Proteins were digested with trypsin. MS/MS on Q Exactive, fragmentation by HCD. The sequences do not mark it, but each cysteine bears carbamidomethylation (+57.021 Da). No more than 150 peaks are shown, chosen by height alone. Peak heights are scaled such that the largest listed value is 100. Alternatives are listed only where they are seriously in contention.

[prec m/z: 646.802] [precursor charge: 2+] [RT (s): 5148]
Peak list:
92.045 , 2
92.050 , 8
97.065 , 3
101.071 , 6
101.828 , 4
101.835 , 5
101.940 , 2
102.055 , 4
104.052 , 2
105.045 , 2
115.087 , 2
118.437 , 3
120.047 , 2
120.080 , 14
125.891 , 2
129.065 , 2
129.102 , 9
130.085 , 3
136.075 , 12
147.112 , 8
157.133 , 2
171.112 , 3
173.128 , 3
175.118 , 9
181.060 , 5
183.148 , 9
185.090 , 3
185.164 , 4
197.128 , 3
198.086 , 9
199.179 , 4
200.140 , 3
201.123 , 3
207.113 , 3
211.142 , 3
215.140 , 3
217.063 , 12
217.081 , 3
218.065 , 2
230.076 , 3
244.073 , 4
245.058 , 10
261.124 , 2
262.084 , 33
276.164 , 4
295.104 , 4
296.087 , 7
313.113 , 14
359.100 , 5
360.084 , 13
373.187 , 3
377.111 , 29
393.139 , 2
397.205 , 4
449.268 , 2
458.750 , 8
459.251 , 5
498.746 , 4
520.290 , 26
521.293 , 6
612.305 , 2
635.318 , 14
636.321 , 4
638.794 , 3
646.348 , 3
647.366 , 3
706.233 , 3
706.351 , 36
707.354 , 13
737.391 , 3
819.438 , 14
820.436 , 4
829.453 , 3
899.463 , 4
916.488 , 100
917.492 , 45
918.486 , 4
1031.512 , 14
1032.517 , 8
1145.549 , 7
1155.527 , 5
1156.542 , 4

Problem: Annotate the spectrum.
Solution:
  175.118 y1
  276.164 y2
  520.290 y4
  635.318 y5
  706.351 y6
  819.438 y7
  916.488 y8
  458.750 y8²⁺
  1031.512 y9
  1145.549 y10
  262.084 b2
  377.111 b3
  899.463 y8-NH3
  198.086 b2-CH4SO
  244.073 b2-H2O
  245.058 b2-NH3
  313.113 b3-CH4SO
  359.100 b3-H2O
  360.084 b3-NH3
  120.047 a1
  183.148 int PI-CO
  197.128 int LT-H2O
  211.142 int PI
  215.140 int LT
  230.076 int ND
  397.205 int DPIA
  104.052 M immonium
  459.251 y8²⁺ 13C
  521.293 y4 13C
  636.321 y5 13C
  707.354 y6 13C
  820.436 y7 13C
  917.492 y8 13C
  1032.517 y9 13C

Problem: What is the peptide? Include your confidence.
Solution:
1. M[Oxidation]NDPIADMLTR (0.99)

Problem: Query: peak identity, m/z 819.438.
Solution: That peak, m/z 819.438, is y7: the last 7 residues (IADMLTR), charge 1+.

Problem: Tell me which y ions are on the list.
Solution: y1, y2, y4, y5, y6, y7, y8, y9 and y10.

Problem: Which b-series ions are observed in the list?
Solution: b2 and b3.

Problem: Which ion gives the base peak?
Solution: mz=916.488; ion=y8; description=the last 8 residues (PIADMLTR), charge 1+